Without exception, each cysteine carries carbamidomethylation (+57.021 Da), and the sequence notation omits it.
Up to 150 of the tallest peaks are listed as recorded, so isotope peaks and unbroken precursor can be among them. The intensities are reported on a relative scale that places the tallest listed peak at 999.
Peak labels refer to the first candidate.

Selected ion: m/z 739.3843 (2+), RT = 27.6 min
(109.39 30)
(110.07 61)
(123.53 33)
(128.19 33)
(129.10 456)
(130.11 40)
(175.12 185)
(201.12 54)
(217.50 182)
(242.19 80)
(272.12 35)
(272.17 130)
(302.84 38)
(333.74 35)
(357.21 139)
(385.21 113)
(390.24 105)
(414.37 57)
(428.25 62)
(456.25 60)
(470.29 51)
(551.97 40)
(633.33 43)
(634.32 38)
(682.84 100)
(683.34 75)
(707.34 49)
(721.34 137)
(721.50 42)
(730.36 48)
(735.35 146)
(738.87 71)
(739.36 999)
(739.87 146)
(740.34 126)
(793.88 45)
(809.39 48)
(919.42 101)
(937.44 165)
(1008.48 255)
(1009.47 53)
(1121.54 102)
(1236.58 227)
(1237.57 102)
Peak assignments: y1 at 175.12; y3 at 390.24; y5 at 634.32; y6 at 735.35; y7 at 937.44; y8 at 1008.48; y9 at 1121.54; y10 at 1236.58; y11(2+) at 682.84; b2 at 242.19; b3 at 357.21; b4 at 470.29; y7-18 at 919.42; prec-18(2+) at 730.36; internal KDIA at 428.25; y11(2+) iso1 at 683.34
Sequence: IKDIAW[Oxidation]TEDSKR
Confidence in the match: strong
Mods: oxidation on W6; Molecular formula: C64H104N18O22; Precursor mass error: -2.2 ppm; Bond coverage: 9 of 11; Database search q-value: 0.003; Residues the ladder does not order: E8-D9, S10-K11

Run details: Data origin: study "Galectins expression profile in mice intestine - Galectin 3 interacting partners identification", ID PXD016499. Source species: Mus musculus. Experimental condition: strain: C57BL/6; material: jejunum enterocytes. Digestion enzyme: trypsin. Which fragmentation method? HCD.